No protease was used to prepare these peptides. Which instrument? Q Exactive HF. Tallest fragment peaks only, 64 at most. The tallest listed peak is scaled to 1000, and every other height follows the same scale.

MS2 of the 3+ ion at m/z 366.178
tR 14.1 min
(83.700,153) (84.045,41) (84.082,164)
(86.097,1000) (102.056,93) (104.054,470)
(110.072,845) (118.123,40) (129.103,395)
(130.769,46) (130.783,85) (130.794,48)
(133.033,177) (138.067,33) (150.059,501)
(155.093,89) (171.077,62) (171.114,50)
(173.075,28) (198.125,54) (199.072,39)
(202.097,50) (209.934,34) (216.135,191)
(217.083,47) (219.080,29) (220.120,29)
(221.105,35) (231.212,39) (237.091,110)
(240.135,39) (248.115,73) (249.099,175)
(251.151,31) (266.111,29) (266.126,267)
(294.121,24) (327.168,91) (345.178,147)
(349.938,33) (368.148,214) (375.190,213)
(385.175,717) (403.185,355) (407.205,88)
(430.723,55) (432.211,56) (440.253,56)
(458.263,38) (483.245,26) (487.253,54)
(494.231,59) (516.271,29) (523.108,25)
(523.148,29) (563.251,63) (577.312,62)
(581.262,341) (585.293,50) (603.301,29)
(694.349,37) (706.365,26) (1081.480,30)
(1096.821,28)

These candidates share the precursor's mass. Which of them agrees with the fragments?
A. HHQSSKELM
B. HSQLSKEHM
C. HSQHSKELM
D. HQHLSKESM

Candidate D. Match counts for b and y ions: 5 for A, 1 for B, 1 for C and 11 for D.

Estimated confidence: 0.99
Interpreted peaks:
y1 150.059
y2 237.091
y4 494.231
y5 581.262
y6 694.349
b2 266.126
b3 403.185
b3^2+ 202.097
b4 516.271
b5 603.301
b7^2+ 430.723
y2-18 219.080
y5-18 563.251
y7-18^2+ 407.205
b2-18 248.115
b2-17 249.099
b3-18 385.175
b5-18 585.293
a3 375.190
internal-SK-18 198.125
internal-ES-18 199.072
internal-SK 216.135
internal-ES 217.083
internal-HL 251.151
internal-SKE-18 327.168
internal-SKE 345.178
internal-SKES 432.211
internal-LSKE 458.263
immonium E-18 84.045
immonium K-17 84.082
immonium L/I 86.097
immonium E 102.056
immonium M 104.054
immonium H 110.072